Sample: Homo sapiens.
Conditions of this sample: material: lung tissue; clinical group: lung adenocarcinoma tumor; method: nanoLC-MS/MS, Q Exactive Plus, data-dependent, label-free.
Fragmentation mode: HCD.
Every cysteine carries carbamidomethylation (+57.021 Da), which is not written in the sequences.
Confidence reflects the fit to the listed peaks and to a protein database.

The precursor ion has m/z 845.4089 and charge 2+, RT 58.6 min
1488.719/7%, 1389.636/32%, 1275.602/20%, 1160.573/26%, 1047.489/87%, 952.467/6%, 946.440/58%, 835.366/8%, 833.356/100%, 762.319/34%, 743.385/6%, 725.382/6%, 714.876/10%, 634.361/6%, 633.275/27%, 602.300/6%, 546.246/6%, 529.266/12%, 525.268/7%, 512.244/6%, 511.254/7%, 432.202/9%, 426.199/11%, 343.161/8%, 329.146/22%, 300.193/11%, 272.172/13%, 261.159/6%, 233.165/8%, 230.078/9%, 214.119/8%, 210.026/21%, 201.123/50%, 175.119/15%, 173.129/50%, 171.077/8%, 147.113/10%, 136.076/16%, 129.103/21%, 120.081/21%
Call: SIVNDLTIAESNCPR isolated at M+1
Confidence in the match: 0.90
Protein match: Collagen alpha-3(VI) chain (COL6A3, P12111)
Residues whose order the peaks leave open: S1-I2
Peak assignments: {"y1": 175.119, "y2": 272.172, "y3": 432.202, "y4": 546.246, "y5": 633.275, "y6": 762.319, "y7": 833.356, "y8": 946.440, "y9": 1047.489, "y10": 1160.573, "y11": 1275.602, "y12": 1389.636, "y13": 1488.719, "b2": 201.123, "b3": 300.193, "b5": 529.266, "b5-H2O": 511.254, "b7-H2O": 725.382, "a2": 173.129, "internal VN": 214.119, "internal ND": 230.078, "internal VND": 329.146, "internal NDL": 343.161}